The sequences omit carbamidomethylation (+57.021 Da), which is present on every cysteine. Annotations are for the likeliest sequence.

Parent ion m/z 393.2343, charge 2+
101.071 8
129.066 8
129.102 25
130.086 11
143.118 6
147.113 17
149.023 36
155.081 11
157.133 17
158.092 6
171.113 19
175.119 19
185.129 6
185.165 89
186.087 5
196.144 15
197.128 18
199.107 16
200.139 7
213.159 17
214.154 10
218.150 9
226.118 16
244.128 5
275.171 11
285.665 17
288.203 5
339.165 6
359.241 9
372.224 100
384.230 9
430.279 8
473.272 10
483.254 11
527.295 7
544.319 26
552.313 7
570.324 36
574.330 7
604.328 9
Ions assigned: a1 = 101.071, y1-NH3 = 158.092, y1 = 175.119, a2 = 214.154, y2 = 288.203, b3-NH3 = 339.165, y3 = 359.241, precursor-H2O(2+) = 384.230, y4 = 430.279, y5-NH3 = 527.295, y5 = 544.319
Rank 1: QINAAIR
Conf.: confident
PTMs: none; Molecular formula: C33H60N12O10; Precursor error: -1.9 ppm; Backbone bonds with an ion: 5 of 6; Stretches of unproven order: Q1-I2

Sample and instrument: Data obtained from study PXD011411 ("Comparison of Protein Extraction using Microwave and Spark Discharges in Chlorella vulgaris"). The sample was prepared from Chlorella vulgaris. Conditions of this sample: material: whole cells; treatment: spark discharge; extract: pellet; time: directly processed. Proteolysis was carried out with trypsin. Instrument used: Q Exactive. Fragmentation used: HCD.